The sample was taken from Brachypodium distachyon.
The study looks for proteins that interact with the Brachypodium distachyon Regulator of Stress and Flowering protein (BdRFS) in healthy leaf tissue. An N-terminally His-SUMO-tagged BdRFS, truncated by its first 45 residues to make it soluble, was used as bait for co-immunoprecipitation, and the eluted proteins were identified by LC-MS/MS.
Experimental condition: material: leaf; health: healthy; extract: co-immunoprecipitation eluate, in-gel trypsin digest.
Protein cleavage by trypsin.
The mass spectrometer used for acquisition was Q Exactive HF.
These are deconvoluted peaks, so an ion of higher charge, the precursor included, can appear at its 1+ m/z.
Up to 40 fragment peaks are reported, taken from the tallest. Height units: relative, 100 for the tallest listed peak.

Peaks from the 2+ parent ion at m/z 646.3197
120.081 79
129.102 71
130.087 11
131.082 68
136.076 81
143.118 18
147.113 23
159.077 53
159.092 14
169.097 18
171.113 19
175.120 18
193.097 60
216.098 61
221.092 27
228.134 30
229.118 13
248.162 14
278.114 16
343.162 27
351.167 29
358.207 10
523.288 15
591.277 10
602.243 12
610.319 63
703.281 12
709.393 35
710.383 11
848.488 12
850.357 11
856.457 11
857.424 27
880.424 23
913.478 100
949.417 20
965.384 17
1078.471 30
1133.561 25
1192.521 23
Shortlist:
* SAGYGFVSFQTK [99%]
Elemental formula: C60H86N14O18
Theoretical neutral mass: 1290.6245 Da
Error: +0.3 ppm
Share of listed intensity explained: 68%
Cleavages seen: 9 of 11
Source protein: RRM domain-containing protein (LOC100835994, I1J161)
Position in protein: 211-222
Peak identities:
- 120.08: F immonium
- 129.10: y_1-H2O
- 130.09: y_1-NH3
- 131.08: a_2
- 136.08: Y immonium
- 147.11: y_1
- 159.08: b_2
- 193.10: int(GY-CO)
- 216.10: b_3
- 221.09: int(GY)
- 248.16: y_2
- 278.11: int(GYG)
- 358.21: y_3-H2O
- 523.29: y_4
- 610.32: y_5
- 709.39: y_6
- 856.46: y_7
- 913.48: y_8
- 1133.56: y_10